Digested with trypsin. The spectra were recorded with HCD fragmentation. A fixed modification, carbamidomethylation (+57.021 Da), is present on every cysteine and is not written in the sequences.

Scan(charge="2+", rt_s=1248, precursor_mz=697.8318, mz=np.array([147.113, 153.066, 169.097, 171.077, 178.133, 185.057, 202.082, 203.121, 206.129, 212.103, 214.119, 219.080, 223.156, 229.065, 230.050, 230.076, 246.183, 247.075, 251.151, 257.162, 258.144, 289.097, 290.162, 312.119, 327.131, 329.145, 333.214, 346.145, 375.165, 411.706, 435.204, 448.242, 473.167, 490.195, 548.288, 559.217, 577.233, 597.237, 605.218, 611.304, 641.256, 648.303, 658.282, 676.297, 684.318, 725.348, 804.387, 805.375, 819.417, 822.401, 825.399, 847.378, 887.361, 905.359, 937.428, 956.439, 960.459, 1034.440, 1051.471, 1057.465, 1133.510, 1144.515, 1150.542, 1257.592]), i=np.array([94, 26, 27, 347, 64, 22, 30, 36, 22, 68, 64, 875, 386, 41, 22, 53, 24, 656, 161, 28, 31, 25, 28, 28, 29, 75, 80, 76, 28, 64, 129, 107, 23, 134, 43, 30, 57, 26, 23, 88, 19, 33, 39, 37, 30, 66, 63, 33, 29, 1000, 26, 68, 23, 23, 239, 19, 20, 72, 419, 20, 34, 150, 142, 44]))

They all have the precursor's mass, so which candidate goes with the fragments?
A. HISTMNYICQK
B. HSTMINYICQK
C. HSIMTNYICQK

Candidate A: HISTMNYICQK.

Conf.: 99%
Fragment ions:
ion	m/z
y1	147.11
y3	435.20
y4	548.29
y6	825.40
y7	956.44
y8	1057.47
y9	1144.52
y10	1257.59
b2	251.15
b6	684.32
b7	847.38
b8	960.46
y2-H2O	257.16
y2-NH3	258.14
a2	223.16
Likely also present: DMVNDPNYDSVK/2 at m/z 698.81, with y2 246.18, b2 247.08, y3 333.21, b3 346.15, y4 448.24, y5 611.30, y6 725.35, y7 822.40, y8 937.43, y9 1051.47, y10 1150.54